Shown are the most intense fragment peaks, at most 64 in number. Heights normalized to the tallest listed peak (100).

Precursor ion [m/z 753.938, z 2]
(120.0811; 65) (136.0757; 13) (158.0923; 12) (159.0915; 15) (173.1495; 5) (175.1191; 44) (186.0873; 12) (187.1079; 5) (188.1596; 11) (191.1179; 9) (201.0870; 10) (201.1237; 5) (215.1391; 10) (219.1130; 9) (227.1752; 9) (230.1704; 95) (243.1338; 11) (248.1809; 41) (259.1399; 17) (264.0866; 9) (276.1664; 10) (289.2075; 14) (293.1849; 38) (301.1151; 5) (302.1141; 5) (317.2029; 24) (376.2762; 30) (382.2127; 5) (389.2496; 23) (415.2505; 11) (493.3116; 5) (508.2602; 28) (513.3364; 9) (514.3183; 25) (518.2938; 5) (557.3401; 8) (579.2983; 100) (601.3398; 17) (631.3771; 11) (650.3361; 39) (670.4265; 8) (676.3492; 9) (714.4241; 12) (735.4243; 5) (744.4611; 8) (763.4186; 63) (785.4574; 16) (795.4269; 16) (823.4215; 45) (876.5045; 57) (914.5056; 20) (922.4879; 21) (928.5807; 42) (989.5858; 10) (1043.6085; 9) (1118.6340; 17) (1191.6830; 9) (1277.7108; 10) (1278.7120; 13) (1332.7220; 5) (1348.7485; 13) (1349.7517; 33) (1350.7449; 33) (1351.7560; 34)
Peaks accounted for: y1 +R (175.12); y2 +T (276.17); y3 +L (389.25); y4 +E (518.29); y5 +I (631.38); y6 +L (744.46); y8 +AL (928.58); y9 +D (1043.61); b1 +(+229.16)-S (317.20); b3 +FD (579.30); b4 +A (650.34); b5 +L (763.42); b6 +L (876.50); b7 +I (989.59); b8 +E (1118.63); y1-NH3 (158.09); y2-NH3 (259.14); a1 (289.21); a5 (735.42); int. LT (215.14); int. LL (227.18); int. IE (243.13); F immonium (120.08); tag ion (230.17)
Candidate peptides:
- (+229.16)-SFDALLIELTR | firm, 99%
Mods: a TMT 6/10/11-plex tag on the N-terminus; Calculated mass: 1505.8656 Da; Cleavages seen: 10 of 10; From protein: Serine/threonine-protein kinase DCLK2 (DCLK2, Q8N568); Residues: 98-108; Species: Homo sapiens; Observed mass: 1505.861 Da

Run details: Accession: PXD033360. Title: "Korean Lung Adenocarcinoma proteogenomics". Source organism: Homo sapiens. The peptides come from proteins digested with trypsin. How were the spectra acquired? On Q Exactive, using HCD.